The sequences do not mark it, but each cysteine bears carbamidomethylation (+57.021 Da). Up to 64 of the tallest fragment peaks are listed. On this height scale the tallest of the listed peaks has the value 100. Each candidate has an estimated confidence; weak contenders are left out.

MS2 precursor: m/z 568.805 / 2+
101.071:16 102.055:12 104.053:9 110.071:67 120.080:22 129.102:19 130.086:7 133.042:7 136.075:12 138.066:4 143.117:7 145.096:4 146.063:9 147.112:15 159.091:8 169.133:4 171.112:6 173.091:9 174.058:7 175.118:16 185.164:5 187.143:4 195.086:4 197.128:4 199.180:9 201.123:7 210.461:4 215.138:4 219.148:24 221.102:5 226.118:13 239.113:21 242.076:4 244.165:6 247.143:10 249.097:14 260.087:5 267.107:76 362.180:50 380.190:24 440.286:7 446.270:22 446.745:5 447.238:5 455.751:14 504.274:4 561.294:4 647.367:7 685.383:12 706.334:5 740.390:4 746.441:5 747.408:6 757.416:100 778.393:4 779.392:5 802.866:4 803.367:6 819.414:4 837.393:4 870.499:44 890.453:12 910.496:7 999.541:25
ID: HEIPVDSLAR (confidence 99%)
PTMs: none; Elemental formula: C49H81N15O16; Matched intensity: 57%; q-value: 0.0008; Protein match: Acyl-CoA dehydrogenase family member 10-like (LOC116292790, A0A6P8HTJ2); Protein positions: 256-265; Order taken from the database: P4-V5, S7-A9
Fragment ions: y(7) at 757.42 | b(2) at 267.11 | imm(H) at 110.07 | b(3)-H2O at 362.18 | y(8) at 870.50 | y(9) at 999.54 | b(3) at 380.19 | y(4) at 446.27 | a(2) at 239.11 | y(1) at 175.12 | b(2)-H2O at 249.10 | imm(E) at 102.06 | int. SL at 201.12 | y(5) at 561.29 | int. PV-CO at 169.13 | y(7)-NH3 at 740.39 | int. PV at 197.13

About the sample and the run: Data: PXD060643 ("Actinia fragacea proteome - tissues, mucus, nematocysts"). Species sampled: Actinia fragacea. Sample conditions: extract: SDT buffer protein extract, trypsin digest. The protease here was trypsin. Mass spectrometer Q Exactive HF, fragmentation HCD.